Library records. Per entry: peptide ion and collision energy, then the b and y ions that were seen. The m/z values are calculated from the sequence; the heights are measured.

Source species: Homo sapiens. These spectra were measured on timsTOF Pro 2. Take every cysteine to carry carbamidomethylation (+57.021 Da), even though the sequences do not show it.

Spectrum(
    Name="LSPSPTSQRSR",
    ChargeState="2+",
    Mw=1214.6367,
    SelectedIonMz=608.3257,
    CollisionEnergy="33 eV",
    peaks={
    831.443: (999, "y7"),
    1102.560: (621, "y10"),
    954.500: (573, "b9"),
    1015.528: (548, "y9"),
    918.475: (463, "y8"),
    546.311: (317, "y4"),
    734.390: (292, "y6"),
    798.399: (292, "b8"),
    670.341: (256, "b7"),
    1041.532: (256, "b10"),
    583.309: (134, "b6"),
    633.343: (134, "y5")
}
)

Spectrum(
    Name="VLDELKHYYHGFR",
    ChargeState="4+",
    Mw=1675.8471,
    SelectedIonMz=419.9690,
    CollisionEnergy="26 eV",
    peaks={
    979.453: (999, "y7"),
    340.169: (868, "y5++"),
    516.268: (828, "y4"),
    322.187: (789, "y2"),
    842.394: (776, "y6"),
    490.230: (513, "y7++"),
    379.209: (394, "y3"),
    554.278: (276, "y8++"),
    679.331: (145, "y5")
}
)

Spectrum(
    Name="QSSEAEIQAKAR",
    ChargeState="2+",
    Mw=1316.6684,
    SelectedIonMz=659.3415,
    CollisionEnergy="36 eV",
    peaks={
    445.288: (999, "y4"),
    573.347: (681, "y5"),
    686.431: (666, "y6"),
    632.252: (560, "b6"),
    374.251: (545, "y3"),
    886.510: (515, "y8"),
    815.473: (469, "y7"),
    303.130: (166, "b3"),
    503.210: (166, "b5"),
    1102.585: (151, "y10")
}
)

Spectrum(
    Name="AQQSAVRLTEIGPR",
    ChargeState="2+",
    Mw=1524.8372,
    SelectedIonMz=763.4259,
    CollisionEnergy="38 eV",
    peaks={
    200.103: (999, "b2"),
    442.277: (917, "y4"),
    672.367: (753, "y6"),
    741.400: (753, "b7"),
    955.532: (506, "b9"),
    1254.680: (479, "b12"),
    785.452: (438, "y7"),
    1084.575: (329, "b10"),
    1197.659: (329, "b11"),
    486.231: (274, "b5")
}
)

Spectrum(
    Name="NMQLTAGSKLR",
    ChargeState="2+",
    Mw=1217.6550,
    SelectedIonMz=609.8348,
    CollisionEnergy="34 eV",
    peaks={
    973.579: (999, "y9"),
    631.389: (968, "y6"),
    732.436: (922, "y7"),
    560.352: (891, "y5"),
    487.233: (784, "b4"),
    845.520: (676, "y8"),
    246.091: (615, "b2"),
    416.298: (615, "y3"),
    374.149: (154, "b3")
}
)

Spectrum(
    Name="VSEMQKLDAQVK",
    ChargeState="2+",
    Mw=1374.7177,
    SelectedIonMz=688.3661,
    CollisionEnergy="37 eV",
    peaks={
    673.388: (999, "y6"),
    445.277: (818, "y4"),
    1130.551: (818, "b10"),
    575.249: (781, "b5"),
    1189.625: (599, "y10"),
    801.483: (545, "y7"),
    816.428: (490, "b7"),
    374.240: (472, "y3"),
    1002.492: (472, "b9"),
    929.541: (454, "y8"),
    560.304: (418, "y5"),
    1060.582: (400, "y9"),
    1229.620: (218, "b11"),
    316.150: (182, "b3")
}
)

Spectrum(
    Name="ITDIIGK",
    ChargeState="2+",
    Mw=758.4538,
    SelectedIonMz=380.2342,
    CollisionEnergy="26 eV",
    peaks={
    646.377: (999, "y6"),
    215.139: (952, "b2"),
    330.166: (359, "b3"),
    317.218: (219, "y3"),
    430.302: (187, "y4")
}
)

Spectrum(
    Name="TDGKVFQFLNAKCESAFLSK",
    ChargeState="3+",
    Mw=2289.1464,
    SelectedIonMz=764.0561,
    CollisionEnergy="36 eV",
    peaks={
    821.917: (999, "y14++"),
    535.271: (954, "y9++"),
    941.440: (923, "y8"),
    501.267: (893, "b5"),
    684.353: (848, "y12++"),
    944.985: (848, "y16++"),
    1221.626: (833, "b11"),
    757.887: (757, "y13++"),
    776.394: (757, "b7"),
    652.366: (741, "y6"),
    347.229: (696, "y3"),
    895.451: (560, "y15++"),
    627.811: (545, "y11++"),
    1036.546: (545, "b9"),
    570.790: (484, "y10++"),
    781.409: (484, "y7"),
    675.364: (454, "b12++"),
    1029.012: (409, "b18++"),
    234.145: (348, "y2"),
    1140.572: (318, "y10"),
    923.462: (303, "b8"),
    575.798: (182, "b10++"),
    402.198: (166, "b4"),
    648.335: (166, "b6"),
    755.380: (151, "b13++"),
    1037.543: (151, "y18++")
}
)

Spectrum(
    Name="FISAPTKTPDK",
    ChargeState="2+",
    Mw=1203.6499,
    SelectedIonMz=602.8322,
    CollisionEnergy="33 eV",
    peaks={
    944.505: (999, "y9"),
    460.240: (802, "y4"),
    689.383: (762, "y6"),
    588.335: (683, "y5"),
    261.160: (605, "b2"),
    745.424: (486, "b7"),
    857.473: (473, "y8"),
    786.436: (302, "y7"),
    1057.589: (289, "y10"),
    359.193: (276, "y3"),
    846.472: (131, "b8")
}
)

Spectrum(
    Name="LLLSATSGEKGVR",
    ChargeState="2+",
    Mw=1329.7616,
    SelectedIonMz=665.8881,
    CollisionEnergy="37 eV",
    peaks={
    991.517: (999, "y10"),
    459.304: (484, "y4"),
    331.209: (379, "y3"),
    1104.601: (371, "y11"),
    340.259: (310, "b3"),
    904.485: (295, "y9"),
    227.175: (197, "b2"),
    645.368: (182, "y6"),
    427.292: (174, "b4"),
    732.400: (174, "y7"),
    833.448: (159, "y8"),
    872.472: (76, "b9")
}
)

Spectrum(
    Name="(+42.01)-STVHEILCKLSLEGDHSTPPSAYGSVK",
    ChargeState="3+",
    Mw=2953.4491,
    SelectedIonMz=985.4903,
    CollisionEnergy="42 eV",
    peaks={
    987.002: (999, "y19++"),
    1093.552: (971, "y11"),
    905.473: (846, "y9"),
    467.225: (624, "b4"),
    615.809: (624, "y12++"),
    1201.586: (583, "b22++"),
    390.235: (569, "y4"),
    330.166: (555, "b3"),
    709.352: (527, "b6"),
    931.459: (486, "b16++"),
    1025.499: (472, "b18++"),
    808.420: (416, "y8"),
    1067.018: (416, "y20++"),
    1355.145: (389, "b25++"),
    1552.804: (319, "b13"),
    596.267: (278, "b5"),
    1123.560: (166, "y21++"),
    1423.761: (153, "b12")
}
)

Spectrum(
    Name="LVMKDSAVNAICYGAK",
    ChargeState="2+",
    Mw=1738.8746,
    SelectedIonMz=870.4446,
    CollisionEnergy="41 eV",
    peaks={
    1142.624: (999, "b11"),
    438.235: (906, "y4"),
    213.160: (839, "b2"),
    896.429: (719, "y8"),
    674.354: (626, "b6"),
    472.295: (506, "b4"),
    1268.594: (506, "y12"),
    598.265: (493, "y5"),
    344.200: (480, "b3"),
    587.322: (426, "b5"),
    1153.567: (413, "y11"),
    1066.535: (360, "y10"),
    782.387: (346, "y7"),
    745.391: (306, "b7"),
    1302.654: (306, "b12"),
    275.171: (293, "y3"),
    844.460: (293, "b8"),
    995.498: (293, "y9"),
    1396.689: (293, "y13"),
    711.349: (160, "y6"),
    1029.540: (146, "b10"),
    1527.729: (146, "y14"),
    958.503: (133, "b9")
}
)

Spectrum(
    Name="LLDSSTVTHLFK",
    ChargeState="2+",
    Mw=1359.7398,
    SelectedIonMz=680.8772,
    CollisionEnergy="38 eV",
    peaks={
    845.488: (999, "y7"),
    1134.579: (911, "y10"),
    544.324: (692, "y4"),
    294.181: (505, "y2"),
    342.202: (483, "b3"),
    1019.552: (461, "y9"),
    227.175: (450, "b2"),
    744.440: (428, "y6"),
    645.372: (395, "y5"),
    407.265: (373, "y3"),
    954.489: (263, "b9"),
    429.234: (252, "b4"),
    1067.573: (252, "b10"),
    1247.663: (132, "y11"),
    932.520: (121, "y8")
}
)

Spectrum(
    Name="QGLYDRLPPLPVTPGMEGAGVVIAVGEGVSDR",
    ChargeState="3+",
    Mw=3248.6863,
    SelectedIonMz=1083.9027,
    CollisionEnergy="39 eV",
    peaks={
    1049.036: (999, "y22++"),
    675.382: (761, "b12++"),
    997.014: (729, "b19++"),
    1216.654: (500, "b24++"),
    662.310: (491, "y6"),
    1124.593: (491, "b22++"),
    520.780: (475, "b9++"),
    1075.059: (450, "b21++"),
    1025.525: (434, "b20++"),
    950.975: (410, "y20++"),
    818.400: (401, "y8"),
    868.464: (401, "b16++"),
    1359.220: (385, "b27++"),
    462.235: (369, "b4"),
    719.332: (360, "y7"),
    501.764: (344, "y10++"),
    900.451: (328, "y19++"),
    1181.135: (295, "b23++"),
    1266.188: (295, "b25++"),
    1101.590: (246, "y11"),
    889.437: (237, "y9"),
    1153.636: (221, "b10"),
    577.322: (205, "b10++"),
    533.268: (197, "y5"),
    1328.717: (172, "y14"),
    1437.265: (172, "b29++"),
    725.906: (164, "b13++"),
    1349.758: (164, "b12"),
    377.178: (123, "y3"),
    1257.680: (106, "y13"),
    846.447: (90, "b7"),
    1002.521: (90, "y10"),
    1202.631: (90, "y25++"),
    476.246: (82, "y4"),
    757.894: (82, "y16++"),
    1294.699: (82, "b26++"),
    1385.738: (82, "y15"),
    1450.805: (82, "b13")
}
)